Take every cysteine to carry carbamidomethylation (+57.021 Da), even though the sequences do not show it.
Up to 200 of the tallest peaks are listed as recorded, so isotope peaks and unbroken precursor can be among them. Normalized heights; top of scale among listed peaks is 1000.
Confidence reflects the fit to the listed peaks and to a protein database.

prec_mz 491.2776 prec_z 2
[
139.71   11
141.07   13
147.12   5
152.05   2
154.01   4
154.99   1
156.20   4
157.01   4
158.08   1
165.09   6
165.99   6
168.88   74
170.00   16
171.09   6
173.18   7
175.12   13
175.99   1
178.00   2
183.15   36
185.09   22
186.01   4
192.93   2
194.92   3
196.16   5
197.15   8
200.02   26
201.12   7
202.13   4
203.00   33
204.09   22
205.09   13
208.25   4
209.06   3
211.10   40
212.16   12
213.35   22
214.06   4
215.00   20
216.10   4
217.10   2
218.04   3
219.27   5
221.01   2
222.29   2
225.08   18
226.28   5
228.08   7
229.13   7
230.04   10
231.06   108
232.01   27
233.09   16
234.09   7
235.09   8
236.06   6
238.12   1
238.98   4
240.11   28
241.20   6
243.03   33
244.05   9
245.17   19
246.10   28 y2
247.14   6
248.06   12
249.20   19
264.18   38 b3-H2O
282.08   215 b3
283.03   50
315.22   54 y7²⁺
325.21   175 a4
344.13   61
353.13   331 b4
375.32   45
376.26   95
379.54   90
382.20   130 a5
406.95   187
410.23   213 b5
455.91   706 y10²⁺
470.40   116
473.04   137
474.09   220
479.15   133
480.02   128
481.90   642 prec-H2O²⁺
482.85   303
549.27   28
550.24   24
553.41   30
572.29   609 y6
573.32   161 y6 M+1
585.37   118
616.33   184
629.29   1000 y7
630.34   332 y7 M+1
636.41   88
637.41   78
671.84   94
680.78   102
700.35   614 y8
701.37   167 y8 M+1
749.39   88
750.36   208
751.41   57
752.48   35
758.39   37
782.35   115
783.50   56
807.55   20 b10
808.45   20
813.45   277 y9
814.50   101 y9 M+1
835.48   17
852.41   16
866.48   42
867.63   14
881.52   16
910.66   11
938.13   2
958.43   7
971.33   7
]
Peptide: APLAGPSAAAR (very strong)
PTMs: none
Chemical formula: C42H72N14O13
Error: +0.3 ppm
Share of listed intensity explained: 60%
Backbone bonds with an ion: 7 of 10
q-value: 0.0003
Source protein: Suppressor APC domain-containing protein 2 (SAPCD2, Q86UD0)
Protein positions: 146-156
Organism: Homo sapiens
Measured neutral mass: 980.541 Da
Order not shown by the fragments: P6-A9

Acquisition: The sample analysed here came from Homo sapiens. Sample details: strain: MCF-7; material: cells; extract: immunoprecipitate, in-gel trypsin digest. Peptides were produced with trypsin as the protease. MS2 resolution: low (0.5 m/z tolerance).